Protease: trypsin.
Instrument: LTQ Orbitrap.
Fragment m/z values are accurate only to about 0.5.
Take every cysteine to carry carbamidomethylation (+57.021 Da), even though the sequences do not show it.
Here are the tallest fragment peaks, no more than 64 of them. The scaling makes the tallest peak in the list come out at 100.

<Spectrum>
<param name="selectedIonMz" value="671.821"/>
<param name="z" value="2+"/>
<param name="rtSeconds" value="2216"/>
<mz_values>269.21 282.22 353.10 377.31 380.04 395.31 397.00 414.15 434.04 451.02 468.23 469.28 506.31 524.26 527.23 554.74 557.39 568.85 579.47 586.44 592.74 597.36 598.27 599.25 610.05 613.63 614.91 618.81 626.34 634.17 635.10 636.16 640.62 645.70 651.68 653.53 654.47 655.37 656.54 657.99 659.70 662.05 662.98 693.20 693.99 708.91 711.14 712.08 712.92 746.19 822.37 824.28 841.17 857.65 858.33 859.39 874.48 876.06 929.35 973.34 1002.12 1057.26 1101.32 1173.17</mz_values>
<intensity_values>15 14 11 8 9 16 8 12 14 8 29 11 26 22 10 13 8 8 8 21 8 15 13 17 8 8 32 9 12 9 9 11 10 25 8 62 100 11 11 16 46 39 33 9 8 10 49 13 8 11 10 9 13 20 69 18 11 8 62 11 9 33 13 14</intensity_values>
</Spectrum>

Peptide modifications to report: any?
Yes. To report: a heavy SILAC label on K12.

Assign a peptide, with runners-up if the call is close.
1. NGNQAFNEDSLK(+6)	secure

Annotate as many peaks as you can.
858.33 is y(7) | 929.35 is y(8) | 711.14 is y(6) | 1057.26 is y(9) | 614.91 is y(11)²⁺ | 468.23 is y(4) | 586.44 is y(10)²⁺ | 859.39 is y(7) 13C | 597.36 is y(5) | 712.08 is y(6) 13C | 414.15 is b(4) | 973.34 is b(9)-NH3 | 469.28 is y(4) 13C | 353.10 is y(3) | 746.19 is b(7) | 397.00 is b(4)-NH3 | 451.02 is y(4)-NH3

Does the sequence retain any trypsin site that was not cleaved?
The peptide contains none.

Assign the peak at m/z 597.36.
The m/z 597.36 peak is y(5), meaning the last 5 residues (EDSLK), charge 1+.

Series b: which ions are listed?
b4 and b7.